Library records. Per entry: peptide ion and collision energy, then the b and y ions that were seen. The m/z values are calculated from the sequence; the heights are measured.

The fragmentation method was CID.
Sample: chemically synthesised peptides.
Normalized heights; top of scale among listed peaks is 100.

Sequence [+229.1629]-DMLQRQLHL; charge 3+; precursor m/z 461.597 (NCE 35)
557.816;100 (b7²⁺)
626.345;61 (b8²⁺)
501.274;15 (b6²⁺)
519.797;11 (y8²⁺)
345.197;9 (b1)
269.161;6 (y2)
437.244;4 (b5²⁺)
476.238;4 (b2)
589.322;3 (b3)
510.303;2 (y4)
382.245;1 (y3)
397.735;1 (y6²⁺)
454.277;1 (y7²⁺)
666.405;1 (y5)

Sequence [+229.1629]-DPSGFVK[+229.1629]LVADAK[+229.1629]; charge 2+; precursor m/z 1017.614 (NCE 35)
845.529;100 (y6)
447.313;16 (y2)
1587.915;11 (b11)
794.461;5 (b11²⁺)
1690.030;5 (y12)
345.197;3 (b1)
376.276;3 (y1)
633.377;3 (y4)
732.445;3 (y5)
1202.787;3 (y7)
1302.782;3 (b8)
562.340;2 (y3)
733.372;2 (b5)
753.476;2 (y10²⁺)
832.440;2 (b6)
1189.698;2 (b7)
1401.851;2 (b9)
601.897;1 (y7²⁺)
651.431;1 (y8²⁺)
829.980;1 (b12²⁺)
1301.856;1 (y8)
1472.888;1 (b10)

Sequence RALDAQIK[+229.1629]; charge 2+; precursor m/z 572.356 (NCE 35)
688.456;100 (y4)
456.257;99 (b4)
376.276;22 (y1)
987.604;20 (y7)
527.294;12 (b5)
489.360;8 (y2)
494.305;8 (y7²⁺)
768.436;7 (b7)
617.418;6 (y3)
655.352;6 (b6)
803.482;6 (y5)
384.722;5 (b7²⁺)
458.787;5 (y6²⁺)
916.567;4 (y6)
328.180;3 (b6²⁺)
341.230;2 (b3)
228.146;1 (b2)
402.245;1 (y5²⁺)

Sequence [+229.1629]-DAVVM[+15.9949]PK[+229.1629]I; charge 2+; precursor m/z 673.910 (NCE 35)
586.413;100 (y3)
515.303;70 (b3)
614.371;57 (b4)
345.197;39 (b1)
608.362;35 (b7²⁺)
761.406;35 (b5)
416.234;31 (b2)
832.516;26 (y5)
733.448;21 (y4)
1002.622;21 (y7)
931.585;9 (y6)
489.360;6 (y2)

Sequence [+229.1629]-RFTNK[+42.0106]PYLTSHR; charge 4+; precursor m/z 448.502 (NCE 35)
589.830;100 (b7²⁺)
459.772;63 (b5²⁺)
500.258;52 (y4)
646.372;26 (b8²⁺)
307.174;18 (y5²⁺)
399.210;17 (y3)
464.933;16 (b9³⁺)
437.233;9 (y7²⁺)
613.342;9 (y5)
393.556;7 (b7³⁺)
431.250;7 (b8³⁺)
539.630;7 (b11³⁺)
250.632;6 (y4²⁺)
312.178;6 (y2)
522.285;6 (y8²⁺)
175.119;5 (y1)
339.201;5 (b6³⁺)
508.298;5 (b6²⁺)
386.271;3 (b1)
420.223;3 (y10³⁺)
493.943;3 (b10³⁺)
374.719;2 (b4²⁺)
579.307;2 (y9²⁺)
696.896;2 (b9²⁺)
740.411;2 (b10²⁺)
348.526;1 (y8³⁺)
469.246;1 (y11³⁺)

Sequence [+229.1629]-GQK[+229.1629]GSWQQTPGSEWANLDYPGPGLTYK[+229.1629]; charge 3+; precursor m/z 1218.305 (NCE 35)
1296.648;100 (b19²⁺)
1061.619;93 (y8)
1459.806;45 (b9)
1224.683;35 (y9)
1157.603;32 (b17²⁺)
1101.061;30 (b16²⁺)
1044.039;27 (b15²⁺)
915.481;22 (b13²⁺)
1097.555;22 (y18²⁺)
1339.710;19 (y10)
907.545;17 (y6)
1008.521;17 (b14²⁺)
964.567;15 (y7)
1358.758;15 (b8)
730.407;14 (b9²⁺)
1373.685;13 (b21²⁺)
531.313;12 (y8²⁺)
1566.837;12 (y12)
1230.700;10 (b7)
640.387;9 (y3)
1148.078;9 (y19²⁺)
1452.794;9 (y11)
679.883;8 (b8²⁺)
916.562;7 (b5)
1102.641;7 (b6)
1639.320;7 (b26²⁺)
539.339;6 (y2)
1829.955;6 (b13)
376.276;5 (y1)
612.845;5 (y9²⁺)
1345.174;5 (b20²⁺)
1637.874;5 (y13)
1823.953;4 (y14)
772.508;3 (b3)
807.444;3 (b11²⁺)
810.492;3 (y5)
1507.264;3 (b24²⁺)
1557.788;3 (b25²⁺)
458.784;2 (b5²⁺)
615.853;2 (b7²⁺)
753.471;2 (y4)
829.530;2 (b4)
850.960;2 (b12²⁺)
912.480;2 (y14²⁺)
1049.028;2 (y17²⁺)
1276.137;2 (y21²⁺)
1441.203;2 (y24²⁺)
1450.722;2 (b23²⁺)
1613.880;2 (b11)
1619.832;2 (y25²⁺)
1700.912;2 (b12)
386.758;1 (b3²⁺)
415.250;1 (b2)
454.276;1 (y6²⁺)
726.900;1 (y11²⁺)
778.933;1 (b10²⁺)
977.001;1 (y15²⁺)
1020.517;1 (y16²⁺)
1412.693;1 (y23²⁺)

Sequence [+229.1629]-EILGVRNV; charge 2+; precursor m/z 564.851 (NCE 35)
506.311;100 (b7²⁺)
449.290;74 (b6²⁺)
770.488;33 (y7)
544.320;30 (y5)
741.471;30 (b5)
359.213;26 (b1)
472.297;19 (b2)
585.381;19 (b3)
642.402;19 (b4)
657.404;19 (y6)
388.230;4 (y3)
487.299;4 (y4)

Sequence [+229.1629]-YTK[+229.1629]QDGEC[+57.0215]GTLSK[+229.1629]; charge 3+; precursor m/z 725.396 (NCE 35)
547.816;100 (b5²⁺)
1080.556;50 (y8)
640.848;16 (b7²⁺)
463.308;15 (y2)
576.392;15 (y3)
799.898;11 (b10²⁺)
894.492;11 (y6)
891.477;9 (y12²⁺)
376.276;7 (y1)
734.461;7 (y5)
856.440;7 (b11²⁺)
749.374;6 (b9²⁺)
490.302;5 (b4²⁺)
677.440;5 (y4)
899.956;5 (b12²⁺)
393.234;4 (b1)
512.271;4 (y7²⁺)
426.273;3 (b3²⁺)
1094.625;3 (b5)
494.281;2 (b2)
840.953;2 (y11²⁺)
1195.583;2 (y9)
1280.689;2 (b7)
851.539;1 (b3)
979.598;1 (b4)
1151.646;1 (b6)

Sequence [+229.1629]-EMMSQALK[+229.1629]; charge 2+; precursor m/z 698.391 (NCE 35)
376.276;100 (y1)
1020.506;68 (b7)
907.422;58 (b6)
906.528;56 (y6)
1037.568;46 (y7)
621.294;43 (b3)
489.360;40 (y2)
775.488;40 (y5)
836.384;38 (b5)
560.397;37 (y3)
359.213;36 (b1)
490.253;30 (b2)
708.326;14 (b4)
344.731;7 (y4²⁺)
388.247;2 (y5²⁺)
519.288;2 (y7²⁺)